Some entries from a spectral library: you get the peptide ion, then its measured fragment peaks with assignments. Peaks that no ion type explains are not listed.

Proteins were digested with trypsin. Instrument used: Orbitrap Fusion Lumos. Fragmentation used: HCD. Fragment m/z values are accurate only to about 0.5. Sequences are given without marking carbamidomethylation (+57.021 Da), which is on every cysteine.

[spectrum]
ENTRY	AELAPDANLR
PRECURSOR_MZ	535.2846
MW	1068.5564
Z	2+
157.19 [3] = y1-H2O+; 173.15 [14] = a2+; 175.18 [4] = y1+; 183.16 [2] = b2-H2O+; 201.12 [33] = b2+; 286.26 [2] = a3+; 288.24 [2] = y2+; 296.24 [2] = b3-H2O+; 314.24 [28] = b3+; 343.32 [31] = y6++;
357.30 [3] = a4+; 378.90 [4] = y7++; 473.34 [18] = y4+; 474.31 [4] = y4+ 13C; 588.43 [6] = y5+; 589.36 [2] = y5+ 13C; 685.42 [100] = y6+; 686.41 [40] = y6+ 13C; 756.47 [30] = y7+; 757.42 [12] = y7+ 13C;
869.54 [23] = y8+; 870.50 [10] = y8+ 13C
Confidence: 99%

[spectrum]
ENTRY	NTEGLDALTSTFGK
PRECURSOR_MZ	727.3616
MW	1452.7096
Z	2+
187.06 [57] = y2-NH3+; 204.10 [31] = y2+; 216.09 [47] = b2+; 539.29 [36] = y5+; 640.48 [59] = y6+; 718.13 [59] = precursor-H2O++; 824.37 [51] = y8+; 939.50 [100] = y9+; 940.51 [56] = y9+ 13C; 1052.69 [40] = y10+;
1109.68 [86] = y11+; 1110.63 [50] = y11+ 13C; 1238.69 [41] = y12+; 1339.68 [40] = y13+; 1340.75 [31] = y13+ 13C
Confidence: 99%